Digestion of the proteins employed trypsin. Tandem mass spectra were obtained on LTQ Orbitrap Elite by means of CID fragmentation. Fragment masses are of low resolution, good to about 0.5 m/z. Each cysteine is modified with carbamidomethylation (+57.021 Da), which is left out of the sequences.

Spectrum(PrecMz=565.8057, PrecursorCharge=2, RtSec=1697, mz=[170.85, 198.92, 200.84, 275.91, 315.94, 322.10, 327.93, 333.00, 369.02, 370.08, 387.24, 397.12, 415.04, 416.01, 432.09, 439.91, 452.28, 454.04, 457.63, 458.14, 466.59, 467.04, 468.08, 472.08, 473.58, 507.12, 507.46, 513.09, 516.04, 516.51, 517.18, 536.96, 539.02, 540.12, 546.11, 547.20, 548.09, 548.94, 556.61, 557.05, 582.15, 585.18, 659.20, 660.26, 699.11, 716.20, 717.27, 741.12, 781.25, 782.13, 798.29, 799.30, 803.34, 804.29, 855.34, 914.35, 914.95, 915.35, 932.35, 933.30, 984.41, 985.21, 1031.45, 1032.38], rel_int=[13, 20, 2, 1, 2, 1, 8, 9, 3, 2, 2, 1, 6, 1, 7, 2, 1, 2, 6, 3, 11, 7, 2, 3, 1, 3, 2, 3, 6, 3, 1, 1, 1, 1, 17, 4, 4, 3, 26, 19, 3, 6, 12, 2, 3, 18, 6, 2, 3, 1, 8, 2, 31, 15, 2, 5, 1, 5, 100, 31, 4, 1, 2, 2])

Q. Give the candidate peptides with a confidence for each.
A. VVESGLNVGEK 0.99

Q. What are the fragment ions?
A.
170.85  a2
198.92  b2
327.93  b3
333.00  y3
432.09  y4
466.59  y9^2+
472.08  b5
507.12  y10-H2O^2+
516.04  y10^2+
546.11  y5
547.20  y5 iso1
556.61  parent-H2O^2+
585.18  b6
659.20  y6
660.26  y6 iso1
716.20  y7
717.27  y7 iso1
781.25  b8-NH3
782.13  b8-NH3 iso1
798.29  b8
799.30  b8 iso1
803.34  y8
804.29  y8 iso1
855.34  b9
914.35  y9-H2O
932.35  y9
933.30  y9 iso1
984.41  b10
1031.45  y10
1032.38  y10 iso1

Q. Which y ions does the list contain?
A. y3, y4, y5, y6, y7, y8, y9 and y10.

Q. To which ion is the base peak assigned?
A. The signal at m/z 932.35 corresponds to y9, namely the last 9 residues (ESGLNVGEK), charge 1+.